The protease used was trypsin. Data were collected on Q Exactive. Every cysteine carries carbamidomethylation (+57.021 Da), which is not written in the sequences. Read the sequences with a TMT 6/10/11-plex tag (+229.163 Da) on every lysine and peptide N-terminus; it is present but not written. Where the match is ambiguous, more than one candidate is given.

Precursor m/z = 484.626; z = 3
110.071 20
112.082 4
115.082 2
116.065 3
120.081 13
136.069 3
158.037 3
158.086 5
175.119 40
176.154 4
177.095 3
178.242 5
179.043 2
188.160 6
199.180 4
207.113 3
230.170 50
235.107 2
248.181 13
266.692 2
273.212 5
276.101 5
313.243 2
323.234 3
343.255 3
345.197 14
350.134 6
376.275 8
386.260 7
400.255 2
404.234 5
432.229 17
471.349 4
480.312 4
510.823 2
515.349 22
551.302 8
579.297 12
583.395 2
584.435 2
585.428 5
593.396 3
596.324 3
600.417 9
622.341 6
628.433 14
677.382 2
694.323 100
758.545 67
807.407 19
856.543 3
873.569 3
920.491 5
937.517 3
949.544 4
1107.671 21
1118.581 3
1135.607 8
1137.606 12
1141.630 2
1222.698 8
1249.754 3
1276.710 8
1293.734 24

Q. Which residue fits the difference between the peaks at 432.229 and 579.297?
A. Gap of 147.068 observed, consistent with residue mass 147.068 for phenylalanine (F).

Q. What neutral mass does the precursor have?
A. Applying (m/z − 1.00728) × 3 yields 1450.856 Da.

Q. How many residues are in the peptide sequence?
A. A total of 8 residues.

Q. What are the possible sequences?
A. DSFDIIKR 99%

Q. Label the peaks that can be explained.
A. y1 175.119, y2^2 266.692, y3^2 323.234, y4 758.545, y5 873.569, y6^2 510.823, y7 1107.671, b1 345.197, b2 432.229, b3 579.297, b4 694.323, b5 807.407, b6 920.491, y2-NH3 515.349, y3-NH3 628.433, y5-NH3 856.543, a2 404.234, a3 551.302, internal SF-CO 207.113, internal SF 235.107, internal SFD 350.134, internal IK 471.349, internal IIK 584.435, immonium F 120.081, cleaved tag 230.170